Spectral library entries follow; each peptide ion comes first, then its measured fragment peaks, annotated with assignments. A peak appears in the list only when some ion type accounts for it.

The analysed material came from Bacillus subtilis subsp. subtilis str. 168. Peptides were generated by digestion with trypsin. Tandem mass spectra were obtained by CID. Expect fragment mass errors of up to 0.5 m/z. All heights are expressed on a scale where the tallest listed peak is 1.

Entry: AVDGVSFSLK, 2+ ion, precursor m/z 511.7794
(852.46, 0.55) "y8"
(737.49, 0.13) "y7"
(680.54, 0.08) "y6"
(582.14, 0.06) "y5 isotope"
(581.33, 0.22) "y5"
(502.86, 1.00) "prec-18^2"
(495.37, 0.08) "y4 isotope"
(494.42, 0.21) "y4"
(442.31, 0.07) "b5"
(343.19, 0.08) "b4"
(286.35, 0.05) "b3"
(171.08, 0.05) "b2"
Est. probability: 0.99

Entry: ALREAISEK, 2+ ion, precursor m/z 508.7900
(871.58, 0.22) "b8 isotope"
(870.56, 0.63) "b8"
(852.58, 0.04) "b8-18"
(815.49, 0.08) "y7-17"
(742.45, 0.13) "b7 isotope"
(741.47, 0.22) "b7"
(723.47, 0.08) "b7-18"
(676.53, 0.04) "y6"
(655.53, 0.16) "b6 isotope"
(654.41, 0.44) "b6"
(547.46, 0.06) "y5"
(541.40, 0.14) "b5"
(499.68, 1.00) "prec-18^2"
(476.48, 0.12) "y4"
(470.31, 0.08) "b4"
(416.73, 0.05) "y7^2"
(363.21, 0.15) "y3"
(345.13, 0.04) "y3-18"
(276.19, 0.05) "y2"
(258.23, 0.07) "y2-18"
(147.07, 0.04) "y1"
Est. probability: 0.99